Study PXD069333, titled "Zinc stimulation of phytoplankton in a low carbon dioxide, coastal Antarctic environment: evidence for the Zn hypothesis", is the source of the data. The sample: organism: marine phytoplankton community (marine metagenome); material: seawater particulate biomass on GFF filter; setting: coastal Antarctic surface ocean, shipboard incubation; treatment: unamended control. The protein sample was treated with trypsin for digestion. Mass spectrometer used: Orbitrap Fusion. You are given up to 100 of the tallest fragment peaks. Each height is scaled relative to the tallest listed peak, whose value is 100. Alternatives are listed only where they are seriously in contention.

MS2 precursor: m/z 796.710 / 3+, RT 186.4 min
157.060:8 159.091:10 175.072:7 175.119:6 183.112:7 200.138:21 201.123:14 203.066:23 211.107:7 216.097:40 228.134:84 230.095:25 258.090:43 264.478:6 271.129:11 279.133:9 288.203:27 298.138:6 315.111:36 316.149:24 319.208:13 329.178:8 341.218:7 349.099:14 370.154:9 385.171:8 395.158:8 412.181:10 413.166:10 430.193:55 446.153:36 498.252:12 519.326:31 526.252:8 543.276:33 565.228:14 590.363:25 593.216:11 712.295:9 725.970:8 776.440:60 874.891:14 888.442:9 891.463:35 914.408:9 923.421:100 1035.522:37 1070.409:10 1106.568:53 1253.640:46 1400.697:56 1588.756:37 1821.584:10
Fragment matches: y15 2+ (923.421) | internal IN (228.134) | y11 (1400.697) | b4 (430.193) | y9 (1106.568) | y10 (1253.640) | internal PC(+57.02) (258.090) | y8 (1035.522) | y13 (1588.756) | internal PC(+57.02)GM (446.153) | internal PC(+57.02)G (315.111) | b5 (543.276) | internal PC(+57.02)-CO (230.095) | b3 (316.149) | b2 (203.066) | y3-NH3 2+ (200.138) | internal SL (201.123) | internal C(+57.02)GM (349.099) | y14 2+ (874.891) | W immonium (159.091) | b4-NH3 (413.166) | b4-H2O (412.181) | y15-H2O 2+ (914.408) | b5-NH3 (526.252) | internal SL-H2O (183.112) | internal INL (341.218) | a2 (175.072) | b3-H2O (298.138)
Top candidate: SDINLPC(+57.02)GMFFAQDW(+31.99)ASLRK
Estimated confidence: 80%